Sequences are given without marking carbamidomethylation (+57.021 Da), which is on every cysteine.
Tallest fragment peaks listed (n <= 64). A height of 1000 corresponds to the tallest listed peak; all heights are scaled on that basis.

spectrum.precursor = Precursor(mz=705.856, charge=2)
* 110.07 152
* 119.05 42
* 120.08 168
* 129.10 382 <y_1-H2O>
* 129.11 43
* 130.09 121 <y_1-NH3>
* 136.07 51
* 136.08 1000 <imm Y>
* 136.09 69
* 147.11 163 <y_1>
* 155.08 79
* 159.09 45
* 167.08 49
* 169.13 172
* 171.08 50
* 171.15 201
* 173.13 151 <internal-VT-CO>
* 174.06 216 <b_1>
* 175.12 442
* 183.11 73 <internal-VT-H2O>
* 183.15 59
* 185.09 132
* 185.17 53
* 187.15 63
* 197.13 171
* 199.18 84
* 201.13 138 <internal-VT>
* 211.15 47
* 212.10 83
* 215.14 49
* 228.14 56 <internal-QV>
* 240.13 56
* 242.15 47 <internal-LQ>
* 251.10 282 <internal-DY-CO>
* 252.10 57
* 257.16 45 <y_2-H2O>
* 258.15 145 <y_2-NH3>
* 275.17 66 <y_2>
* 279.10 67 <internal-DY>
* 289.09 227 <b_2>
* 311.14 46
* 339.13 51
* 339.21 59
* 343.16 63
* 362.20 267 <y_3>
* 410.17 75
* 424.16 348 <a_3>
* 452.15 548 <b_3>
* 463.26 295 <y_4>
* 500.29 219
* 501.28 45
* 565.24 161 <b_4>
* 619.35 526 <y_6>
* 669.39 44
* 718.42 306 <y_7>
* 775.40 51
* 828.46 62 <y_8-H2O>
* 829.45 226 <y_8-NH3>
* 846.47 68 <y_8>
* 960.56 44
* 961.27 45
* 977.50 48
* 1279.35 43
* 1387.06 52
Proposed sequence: [+42.0106]-MDYLQVGVTSQK
ID confidence: secure
Mods: acetylation on the N-terminus
Calculated monoisotopic mass: 1409.6861 Da
Bond coverage: 10 of 11
From protein: BBSome complex member BBS7 (BBS7, Q8IWZ6)
Residues: 8-19
Protein's organism: Homo sapiens
Order not fixed by the main ion series: G7-V8

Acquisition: The sample was obtained from Homo sapiens. Proteins were proteolysed with trypsin. For these spectra the fragmentation method was HCD.